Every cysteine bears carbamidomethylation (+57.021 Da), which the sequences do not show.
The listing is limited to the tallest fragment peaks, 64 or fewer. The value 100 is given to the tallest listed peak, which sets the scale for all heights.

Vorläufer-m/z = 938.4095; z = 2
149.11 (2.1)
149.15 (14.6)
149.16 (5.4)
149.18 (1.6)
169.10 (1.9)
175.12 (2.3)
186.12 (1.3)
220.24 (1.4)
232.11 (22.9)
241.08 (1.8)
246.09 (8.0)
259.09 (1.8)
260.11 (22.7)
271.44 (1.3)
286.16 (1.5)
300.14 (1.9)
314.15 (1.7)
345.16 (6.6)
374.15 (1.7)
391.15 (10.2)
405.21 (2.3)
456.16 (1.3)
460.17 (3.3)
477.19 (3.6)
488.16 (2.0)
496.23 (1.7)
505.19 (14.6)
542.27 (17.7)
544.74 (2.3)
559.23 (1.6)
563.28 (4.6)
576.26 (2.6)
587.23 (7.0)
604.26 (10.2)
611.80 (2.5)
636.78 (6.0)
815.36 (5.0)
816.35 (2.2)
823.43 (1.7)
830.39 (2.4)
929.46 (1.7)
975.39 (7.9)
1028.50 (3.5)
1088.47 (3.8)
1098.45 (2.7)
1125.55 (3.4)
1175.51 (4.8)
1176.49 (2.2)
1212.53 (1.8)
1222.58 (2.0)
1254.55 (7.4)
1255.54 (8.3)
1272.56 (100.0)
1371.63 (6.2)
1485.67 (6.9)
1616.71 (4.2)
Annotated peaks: y1 (175.12), y3 (405.21), y4 (542.27), y7 (815.36), y8 (975.39), y9 (1088.47), y9^2 (544.74), y10 (1175.51), y11 (1272.56), y11^2 (636.78), y12 (1371.63), y13 (1485.67), y14 (1616.71), b2 (260.11), b3 (391.15), b4 (505.19), b5 (604.26), y11-H2O (1254.55), y11-NH3 (1255.54), b4-NH3 (488.16), b5-NH3 (587.23), a2 (232.11), a4 (477.19), a5 (576.26), internal MN (246.09), internal VMN (345.16)
Ranking:
  CVMNVPSLCGTDHTER (prob. 0.99)
Chemical formula: C74H122N24O27S3
Calculated monoisotopic mass: 1874.8073 Da
Matched intensity: 79%
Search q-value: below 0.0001
Protein match: Protein kinase C beta type (PRKCB, P05771)
Protein's organism: Homo sapiens
Order not fixed by the main ion series: C1-V2, G10-D12, T14-E15

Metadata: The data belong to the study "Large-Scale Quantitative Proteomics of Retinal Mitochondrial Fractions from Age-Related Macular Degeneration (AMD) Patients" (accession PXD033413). Organism of origin: Homo sapiens. Experimental condition: material: retinal pigment epithelium, organelle-enriched fraction; clinical group: early AMD (Minnesota Grading System stage 2). Proteins were digested with trypsin. Recorded on Orbitrap Fusion Lumos.